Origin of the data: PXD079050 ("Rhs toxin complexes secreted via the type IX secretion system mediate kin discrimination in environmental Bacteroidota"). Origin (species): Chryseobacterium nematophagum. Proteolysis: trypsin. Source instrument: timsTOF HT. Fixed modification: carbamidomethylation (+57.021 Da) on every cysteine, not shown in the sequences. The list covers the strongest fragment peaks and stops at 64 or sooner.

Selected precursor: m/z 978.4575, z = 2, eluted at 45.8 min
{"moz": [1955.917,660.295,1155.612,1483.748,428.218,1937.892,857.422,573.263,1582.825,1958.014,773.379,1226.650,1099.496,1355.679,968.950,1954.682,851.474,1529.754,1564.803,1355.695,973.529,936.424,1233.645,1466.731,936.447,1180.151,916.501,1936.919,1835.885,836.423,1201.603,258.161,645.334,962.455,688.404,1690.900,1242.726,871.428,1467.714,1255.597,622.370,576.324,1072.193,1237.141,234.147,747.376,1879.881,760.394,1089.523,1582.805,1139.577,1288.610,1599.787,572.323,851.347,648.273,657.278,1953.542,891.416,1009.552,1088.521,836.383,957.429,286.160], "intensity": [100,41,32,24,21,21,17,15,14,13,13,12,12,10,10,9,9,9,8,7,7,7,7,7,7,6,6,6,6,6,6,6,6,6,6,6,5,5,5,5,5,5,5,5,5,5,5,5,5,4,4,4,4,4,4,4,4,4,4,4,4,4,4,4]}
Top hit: WVSVDGGGVYYLSPDGER, probability 90%
Mods: none
Chemical formula: C88H126N22O29
Mass error: -2.9 ppm
Explained intensity: 35%
Observed mass: 1954.900 Da
Residues whose order the peaks leave open: W1-V2, S3-G7, G8-V9, P14-R18
Matched peaks: prec = 1955.917, y6 = 660.295, b9 = 857.422, y5 = 573.263, y7 = 773.379, y9 = 1099.496, y8 = 936.447, a2 = 258.161, y11 = 1255.597, b2 = 286.160